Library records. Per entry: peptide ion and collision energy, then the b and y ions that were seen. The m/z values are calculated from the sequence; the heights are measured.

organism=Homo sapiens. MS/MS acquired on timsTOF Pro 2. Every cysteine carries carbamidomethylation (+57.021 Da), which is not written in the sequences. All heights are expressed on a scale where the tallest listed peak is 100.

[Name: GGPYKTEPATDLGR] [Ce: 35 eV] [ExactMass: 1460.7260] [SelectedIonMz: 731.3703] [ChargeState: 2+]
mz, int, annotation
1230.600, 20, b12
1117.516, 37, b11
1087.574, 41, y10
959.479, 44, y9
901.441, 23, b9
858.432, 53, y8
733.352, 44, b7
729.389, 100, y7
632.336, 86, y6
604.309, 68, b6
561.299, 50, y5
503.261, 66, b5
345.224, 50, y3
232.140, 98, y2

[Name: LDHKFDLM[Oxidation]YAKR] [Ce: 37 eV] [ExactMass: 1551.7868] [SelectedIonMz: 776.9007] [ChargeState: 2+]
mz, int, annotation
1378.682, 34, b11
1187.624, 7, y9
1059.529, 100, y8
1016.487, 20, b8
912.461, 41, y7
869.452, 19, b7
797.434, 19, y6
756.367, 37, b6
684.350, 17, y5
641.341, 30, b5
494.272, 78, b4
374.251, 43, y3
366.177, 38, b3

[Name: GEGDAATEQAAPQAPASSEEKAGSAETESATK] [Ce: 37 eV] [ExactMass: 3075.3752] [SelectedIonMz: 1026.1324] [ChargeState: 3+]
mz, int, annotation
1288.602, 20, y26++
1074.009, 71, y22++
1051.490, 74, y11
1048.972, 100, b22++
1038.490, 74, y21++
1001.417, 35, b11
980.453, 42, y10
890.416, 86, y18++
859.343, 32, b9
841.889, 76, y17++
731.284, 42, b8
501.194, 61, b6